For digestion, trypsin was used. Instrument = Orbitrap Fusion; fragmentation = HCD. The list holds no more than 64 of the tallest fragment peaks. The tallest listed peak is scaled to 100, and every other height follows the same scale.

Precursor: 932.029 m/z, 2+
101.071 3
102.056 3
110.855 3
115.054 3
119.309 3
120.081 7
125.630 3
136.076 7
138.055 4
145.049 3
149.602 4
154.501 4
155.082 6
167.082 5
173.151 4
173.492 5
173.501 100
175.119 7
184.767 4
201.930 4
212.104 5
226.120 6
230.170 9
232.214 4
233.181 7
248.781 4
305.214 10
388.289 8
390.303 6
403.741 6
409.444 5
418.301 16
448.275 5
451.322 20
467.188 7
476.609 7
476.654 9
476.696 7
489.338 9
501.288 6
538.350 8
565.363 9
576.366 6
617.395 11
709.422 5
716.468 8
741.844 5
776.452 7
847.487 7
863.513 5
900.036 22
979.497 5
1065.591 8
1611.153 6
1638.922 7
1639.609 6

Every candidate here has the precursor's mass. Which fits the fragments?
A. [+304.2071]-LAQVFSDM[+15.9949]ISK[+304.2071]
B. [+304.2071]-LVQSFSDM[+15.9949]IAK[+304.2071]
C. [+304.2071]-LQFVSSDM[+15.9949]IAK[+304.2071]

Answer: A
Count of matched b and y ions: 7 for A, 2 for B and 2 for C.

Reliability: confident
Matched peaks: 900.036 parent-CH4SO++ | 451.322 y1 | 418.301 b1 | 617.395 b3 | 305.214 whole tag | 489.338 b2 | 716.468 b4 | 1065.591 b7 | 538.350 y2 | 120.081 imm F | 390.303 a1 | 101.071 imm Q